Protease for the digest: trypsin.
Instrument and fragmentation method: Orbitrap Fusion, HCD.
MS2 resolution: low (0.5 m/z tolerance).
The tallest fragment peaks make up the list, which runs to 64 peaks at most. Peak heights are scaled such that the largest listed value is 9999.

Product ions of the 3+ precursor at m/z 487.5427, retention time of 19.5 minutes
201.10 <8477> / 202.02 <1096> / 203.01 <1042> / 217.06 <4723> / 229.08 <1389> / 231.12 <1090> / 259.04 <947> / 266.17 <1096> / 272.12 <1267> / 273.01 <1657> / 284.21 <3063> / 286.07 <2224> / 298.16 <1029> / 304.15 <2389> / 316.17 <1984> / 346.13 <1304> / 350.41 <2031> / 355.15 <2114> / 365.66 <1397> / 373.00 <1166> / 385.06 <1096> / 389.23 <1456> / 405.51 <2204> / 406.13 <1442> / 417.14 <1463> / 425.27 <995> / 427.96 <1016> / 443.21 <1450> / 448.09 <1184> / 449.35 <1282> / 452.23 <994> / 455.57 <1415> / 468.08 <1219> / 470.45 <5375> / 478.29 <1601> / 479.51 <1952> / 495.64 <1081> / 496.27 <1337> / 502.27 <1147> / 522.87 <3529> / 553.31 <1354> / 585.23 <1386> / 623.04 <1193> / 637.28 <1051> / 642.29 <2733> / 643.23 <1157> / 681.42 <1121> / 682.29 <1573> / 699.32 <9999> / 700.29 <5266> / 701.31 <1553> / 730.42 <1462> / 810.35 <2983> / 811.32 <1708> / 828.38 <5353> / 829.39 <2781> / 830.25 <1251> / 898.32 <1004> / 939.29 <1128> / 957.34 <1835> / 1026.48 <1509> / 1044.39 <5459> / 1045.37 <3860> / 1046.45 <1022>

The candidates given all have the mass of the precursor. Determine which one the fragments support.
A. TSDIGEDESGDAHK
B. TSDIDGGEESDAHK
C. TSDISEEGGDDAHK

Option C, TSDISEEGGDDAHK. b and y ions that find a matching peak: 7 for A, 7 for B and 14 for C.

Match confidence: very high
Fragment ions:
699.32,y7
1044.39,y10
828.38,y8
700.29,y7 isotope
1045.37,y10 isotope
522.87,y10 2+
284.21,y2
829.39,y8 isotope
642.29,y6
304.15,b3
286.07,b3-H2O
355.15,y3
350.41,y7 2+
479.51,y9 2+
957.34,y9
417.14,b4
389.23,a4
585.23,y5
496.27,b10 2+
643.23,y6 isotope
266.17,y2-H2O
452.23,y4-H2O